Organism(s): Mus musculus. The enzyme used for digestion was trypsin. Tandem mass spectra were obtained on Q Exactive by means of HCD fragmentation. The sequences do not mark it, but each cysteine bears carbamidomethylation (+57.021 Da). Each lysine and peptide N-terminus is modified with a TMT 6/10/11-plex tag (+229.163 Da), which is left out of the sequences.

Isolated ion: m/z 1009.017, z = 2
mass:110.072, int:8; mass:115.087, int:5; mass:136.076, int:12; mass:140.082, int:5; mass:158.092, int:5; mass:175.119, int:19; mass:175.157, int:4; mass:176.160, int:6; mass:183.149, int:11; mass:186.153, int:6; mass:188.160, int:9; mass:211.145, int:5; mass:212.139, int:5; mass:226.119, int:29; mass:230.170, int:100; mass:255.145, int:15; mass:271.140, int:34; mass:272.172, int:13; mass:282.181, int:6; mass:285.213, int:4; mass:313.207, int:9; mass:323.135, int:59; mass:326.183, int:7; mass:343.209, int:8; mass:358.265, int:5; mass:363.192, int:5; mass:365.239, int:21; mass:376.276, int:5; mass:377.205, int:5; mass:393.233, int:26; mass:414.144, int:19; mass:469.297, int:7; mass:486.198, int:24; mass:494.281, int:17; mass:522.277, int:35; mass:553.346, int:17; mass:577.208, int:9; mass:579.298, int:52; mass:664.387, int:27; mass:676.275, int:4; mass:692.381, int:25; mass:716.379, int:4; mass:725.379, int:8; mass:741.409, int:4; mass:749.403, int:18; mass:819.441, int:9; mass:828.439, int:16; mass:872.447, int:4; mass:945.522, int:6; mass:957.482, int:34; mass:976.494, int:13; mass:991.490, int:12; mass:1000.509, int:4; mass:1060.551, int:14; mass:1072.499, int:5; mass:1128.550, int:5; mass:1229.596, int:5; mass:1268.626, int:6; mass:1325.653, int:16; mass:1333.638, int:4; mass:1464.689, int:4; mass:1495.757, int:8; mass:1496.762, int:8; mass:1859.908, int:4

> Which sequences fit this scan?
YEGIGPVDESGMPIAPR
Posterior probability: 99%

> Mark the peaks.
imm. Y = 136.08, y1-NH3 = 158.09, y1 = 175.12, int(PI-CO) = 183.15, int(PI) = 211.15, whole tag = 230.17, y2-NH3 = 255.15, y2 = 272.17, int(PIA) = 282.18, y3-NH3 = 326.18, y3 = 343.21, a1 = 365.24, b1 = 393.23, a2 = 494.28, b2 = 522.28, y5 = 553.35, b3 = 579.30, a4 = 664.39, b4 = 692.38, y7 = 741.41, b5 = 749.40, y8 = 828.44, b7 = 945.52, y9 = 957.48, p-NH3(2+) = 1000.51, b8 = 1060.55, y10 = 1072.50, y12 = 1268.63, y13 = 1325.65, b11 = 1333.64, b12 = 1464.69, y15 = 1495.76, y15+i = 1496.76